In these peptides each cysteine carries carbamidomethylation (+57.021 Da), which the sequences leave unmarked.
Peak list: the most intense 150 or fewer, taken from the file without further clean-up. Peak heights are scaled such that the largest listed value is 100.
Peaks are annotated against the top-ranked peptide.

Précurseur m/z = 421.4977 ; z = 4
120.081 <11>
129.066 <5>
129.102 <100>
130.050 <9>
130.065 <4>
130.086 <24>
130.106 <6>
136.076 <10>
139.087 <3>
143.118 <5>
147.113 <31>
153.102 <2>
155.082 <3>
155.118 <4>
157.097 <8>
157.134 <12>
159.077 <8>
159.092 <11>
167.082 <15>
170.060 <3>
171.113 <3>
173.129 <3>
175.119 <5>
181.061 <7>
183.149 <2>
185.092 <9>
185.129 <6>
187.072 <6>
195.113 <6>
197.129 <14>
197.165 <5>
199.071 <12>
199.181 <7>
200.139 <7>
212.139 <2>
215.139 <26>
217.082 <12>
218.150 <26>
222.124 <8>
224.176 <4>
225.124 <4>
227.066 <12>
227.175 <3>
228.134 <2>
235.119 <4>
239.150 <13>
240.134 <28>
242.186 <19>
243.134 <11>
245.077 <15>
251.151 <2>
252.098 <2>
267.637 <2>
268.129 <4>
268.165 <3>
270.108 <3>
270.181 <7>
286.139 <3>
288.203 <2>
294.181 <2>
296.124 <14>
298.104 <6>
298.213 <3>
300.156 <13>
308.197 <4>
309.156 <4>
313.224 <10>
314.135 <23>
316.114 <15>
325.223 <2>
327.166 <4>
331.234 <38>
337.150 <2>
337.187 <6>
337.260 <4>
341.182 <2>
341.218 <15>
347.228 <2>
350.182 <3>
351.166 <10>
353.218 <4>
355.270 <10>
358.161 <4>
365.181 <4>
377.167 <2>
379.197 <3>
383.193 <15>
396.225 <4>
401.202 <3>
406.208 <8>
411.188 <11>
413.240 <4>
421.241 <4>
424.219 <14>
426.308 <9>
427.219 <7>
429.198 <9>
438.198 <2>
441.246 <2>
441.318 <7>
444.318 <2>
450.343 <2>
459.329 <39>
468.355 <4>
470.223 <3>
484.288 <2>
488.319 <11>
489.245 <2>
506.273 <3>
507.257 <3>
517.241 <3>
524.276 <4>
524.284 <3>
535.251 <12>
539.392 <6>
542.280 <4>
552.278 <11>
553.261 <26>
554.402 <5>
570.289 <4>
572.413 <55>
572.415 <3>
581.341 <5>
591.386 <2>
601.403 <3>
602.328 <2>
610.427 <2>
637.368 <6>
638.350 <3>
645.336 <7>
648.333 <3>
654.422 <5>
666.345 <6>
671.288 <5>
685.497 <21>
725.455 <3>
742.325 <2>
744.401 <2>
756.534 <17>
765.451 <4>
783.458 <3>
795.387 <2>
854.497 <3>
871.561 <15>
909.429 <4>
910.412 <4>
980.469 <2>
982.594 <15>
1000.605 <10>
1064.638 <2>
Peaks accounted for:
147.113,y1+
218.150,y2+
331.234,y3+
459.329,y4+
572.413,y5+
685.497,y6+
756.534,y7+
871.561,y8+
1000.605,y9+
441.246,b4+
570.289,b5+
129.102,y1-H2O+
130.086,y1-NH3+
200.139,y2-H2O+
313.224,y3-H2O+
441.318,y4-H2O+
982.594,y9-H2O+
239.150,b2-H2O+
240.134,b2-NH3+
120.081,b2-H2O++
337.187,b3-NH3+
424.219,b4-NH3+
552.278,b5-H2O+
553.261,b5-NH3+
666.345,b6-NH3+
795.387,b7-NH3+
909.429,b8-H2O+
910.412,b8-NH3+
980.469,b9-H2O+
296.124,int. PSE-H2O
298.104,int. EDA-H2O
298.213,int. AII
300.156,int. DAI
314.135,int. PSE
316.114,int. EDA
355.270,int. IIK
358.161,int. IED
413.240,int. DAII
426.308,int. AIIK
427.219,int. PSEI
429.198,int. IEDA
468.355,int. IIKL
671.288,int. PSEIED
Peptide: QKPSEIEDAIIKLAK (prob. 0.99)
Modifications: none; Formula: C75H131N19O24; Calculated monoisotopic mass: 1681.9614 Da; Intensity explained: 54%; Bonds covered: 11 of 14; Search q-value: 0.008; Source protein: 40S ribosomal protein S15 (PF3D7_1358800, Q8IDB0); Position in protein: 28-42; Species: Plasmodium falciparum

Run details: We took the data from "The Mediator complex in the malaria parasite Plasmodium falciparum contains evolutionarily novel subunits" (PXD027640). organism=Plasmodium falciparum 3D7. Sample conditions: strain: 3D7; genotype: PfMed31 HA-tagged; treatment: bait: PfMed31-HA. Digestion enzyme: trypsin. For these measurements the instrument was Q Exactive.